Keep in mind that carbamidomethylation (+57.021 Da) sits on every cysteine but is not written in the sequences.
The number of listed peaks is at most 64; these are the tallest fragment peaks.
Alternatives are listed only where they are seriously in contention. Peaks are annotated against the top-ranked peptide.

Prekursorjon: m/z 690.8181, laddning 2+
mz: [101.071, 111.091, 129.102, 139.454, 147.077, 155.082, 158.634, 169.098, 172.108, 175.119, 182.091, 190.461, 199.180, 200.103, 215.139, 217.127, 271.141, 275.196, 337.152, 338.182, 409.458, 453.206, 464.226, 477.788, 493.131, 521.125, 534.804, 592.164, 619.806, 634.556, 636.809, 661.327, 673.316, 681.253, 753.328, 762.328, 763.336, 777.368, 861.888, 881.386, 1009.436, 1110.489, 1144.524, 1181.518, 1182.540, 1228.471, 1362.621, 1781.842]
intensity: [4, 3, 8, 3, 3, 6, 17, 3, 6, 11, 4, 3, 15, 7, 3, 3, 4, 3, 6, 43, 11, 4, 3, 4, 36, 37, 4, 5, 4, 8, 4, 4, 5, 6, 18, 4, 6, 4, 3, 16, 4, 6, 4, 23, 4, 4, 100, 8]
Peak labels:
  338.182 y2+
  1181.518 y9+
  753.328 y5+
  881.386 y6+
  175.119 y1+
  200.103 b2+
  172.108 a2+
  1110.489 y8+
  1009.436 y7+
  182.091 b2-H2O+
  101.071 a1+
  271.141 b3+
  453.206 y3+
Suggested sequence: QAATQQNWDYR, confident
Modified residues: none
Share of listed intensity explained: 30%
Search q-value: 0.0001

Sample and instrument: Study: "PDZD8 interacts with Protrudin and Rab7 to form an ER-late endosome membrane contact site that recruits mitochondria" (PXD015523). Taxonomy: Homo sapiens. Cleaved with trypsin. Instrument of acquisition: Q Exactive Plus. Processing: isotope clusters collapsed and converted to charge 1; other peaks left as measured.